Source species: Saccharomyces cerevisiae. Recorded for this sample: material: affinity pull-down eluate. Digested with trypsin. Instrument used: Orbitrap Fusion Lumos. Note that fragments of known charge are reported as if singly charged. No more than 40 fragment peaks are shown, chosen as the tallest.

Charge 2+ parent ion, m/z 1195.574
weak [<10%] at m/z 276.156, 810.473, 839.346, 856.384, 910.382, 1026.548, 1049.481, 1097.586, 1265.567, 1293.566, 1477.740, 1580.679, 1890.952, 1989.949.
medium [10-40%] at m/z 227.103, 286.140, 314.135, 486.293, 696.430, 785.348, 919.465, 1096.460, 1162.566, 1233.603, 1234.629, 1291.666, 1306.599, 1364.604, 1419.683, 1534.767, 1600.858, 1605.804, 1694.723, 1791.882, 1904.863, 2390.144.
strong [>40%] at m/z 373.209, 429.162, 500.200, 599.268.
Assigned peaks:
y2 +EK: 276.16
y3 +P: 373.21
y4 +L: 486.29
y6 +PL: 696.43
y7 +N: 810.47
y9 +SE: 1026.55
y10 +A: 1097.59
y12 +GH: 1291.67
y13 +W: 1477.74
y14 +G: 1534.77
y15 +A: 1605.80
y16 +W: 1791.88
y17 +V: 1890.95
b3 +[Formyl]-ADV: 314.14
b4 +D: 429.16
b5 +A: 500.20
b6 +V: 599.27
b7 +W: 785.35
b8 +A: 856.38
b12: 1293.57
b13 +A: 1364.60
b15 +SE: 1580.68
b16 +N: 1694.72
b18 +PL: 1904.86
b16-NH3++: 839.35
b20-NH3++: 1049.48
a3: 286.14
a12: 1265.57
parent: 2390.14
PE internal: 227.10
Suggested sequence: [Formyl]-ADVDAVWAGWGHASENPLLPEK, 0.85; else other, 0.15
Modified residues: formylation on the N-terminus
Molecular formula: C108H156N28O34
Theoretical neutral mass: 2389.1339 Da
Share of listed intensity explained: 85%
Source protein: Acetyl-CoA carboxylase (ACC1, Q00955)
Observed mass: 2389.133 Da